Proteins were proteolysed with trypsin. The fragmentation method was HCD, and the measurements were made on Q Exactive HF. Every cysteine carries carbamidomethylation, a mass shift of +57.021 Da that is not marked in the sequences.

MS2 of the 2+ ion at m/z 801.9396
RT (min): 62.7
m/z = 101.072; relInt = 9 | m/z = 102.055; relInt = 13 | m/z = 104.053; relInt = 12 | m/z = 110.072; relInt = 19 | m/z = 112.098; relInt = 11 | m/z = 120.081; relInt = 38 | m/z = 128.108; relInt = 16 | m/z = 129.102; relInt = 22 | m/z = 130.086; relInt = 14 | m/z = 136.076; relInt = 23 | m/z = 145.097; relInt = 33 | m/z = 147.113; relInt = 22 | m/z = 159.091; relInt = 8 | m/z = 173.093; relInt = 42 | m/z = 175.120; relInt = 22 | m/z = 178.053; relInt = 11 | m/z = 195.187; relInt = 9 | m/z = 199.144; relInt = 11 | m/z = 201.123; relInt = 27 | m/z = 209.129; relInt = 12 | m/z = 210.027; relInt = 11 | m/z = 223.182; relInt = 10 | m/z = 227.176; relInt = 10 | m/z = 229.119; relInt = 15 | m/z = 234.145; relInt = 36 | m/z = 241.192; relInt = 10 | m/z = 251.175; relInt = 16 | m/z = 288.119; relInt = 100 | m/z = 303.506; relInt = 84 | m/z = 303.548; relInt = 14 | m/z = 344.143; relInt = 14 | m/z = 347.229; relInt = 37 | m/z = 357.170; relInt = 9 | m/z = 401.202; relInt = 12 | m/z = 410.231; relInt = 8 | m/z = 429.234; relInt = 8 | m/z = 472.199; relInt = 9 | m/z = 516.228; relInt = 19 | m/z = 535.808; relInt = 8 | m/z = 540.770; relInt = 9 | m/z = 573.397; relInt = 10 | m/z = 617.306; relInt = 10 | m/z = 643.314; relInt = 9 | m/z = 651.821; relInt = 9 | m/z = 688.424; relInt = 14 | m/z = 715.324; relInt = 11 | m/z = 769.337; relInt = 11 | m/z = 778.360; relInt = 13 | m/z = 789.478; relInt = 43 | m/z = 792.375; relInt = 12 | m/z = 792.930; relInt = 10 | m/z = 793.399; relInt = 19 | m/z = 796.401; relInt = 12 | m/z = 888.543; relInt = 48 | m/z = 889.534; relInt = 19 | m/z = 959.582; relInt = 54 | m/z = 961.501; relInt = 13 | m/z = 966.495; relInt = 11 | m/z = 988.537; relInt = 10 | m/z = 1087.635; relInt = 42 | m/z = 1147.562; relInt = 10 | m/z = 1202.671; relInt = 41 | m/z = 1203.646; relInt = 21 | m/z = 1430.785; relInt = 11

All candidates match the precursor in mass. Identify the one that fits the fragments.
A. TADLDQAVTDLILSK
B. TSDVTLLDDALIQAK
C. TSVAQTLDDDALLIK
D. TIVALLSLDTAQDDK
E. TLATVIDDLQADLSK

Which one? A, TADLDQAVTDLILSK. Looking at matched b and y ions, we get 16 for A, 2 for B, 1 for C, 1 for D and 3 for E.

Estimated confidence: high
Fragment matches: 147.113 -> y1, 234.145 -> y2, 347.229 -> y3, 573.397 -> y5, 688.424 -> y6, 789.478 -> y7, 888.543 -> y8, 959.582 -> y9, 1087.635 -> y10, 1202.671 -> y11, 1430.785 -> y13, 173.093 -> b2, 288.119 -> b3, 401.202 -> b4, 516.228 -> b5, 715.324 -> b7, 129.102 -> y1-H2O, 130.086 -> y1-NH3, 535.808 -> y10-NH3++, 145.097 -> a2, 792.930 -> parent-H2O++, 201.123 -> VT internal, 227.176 -> LI internal, 229.119 -> DL internal, 344.143 -> DLD internal, 429.234 -> VTDL internal, 101.072 -> immonium Q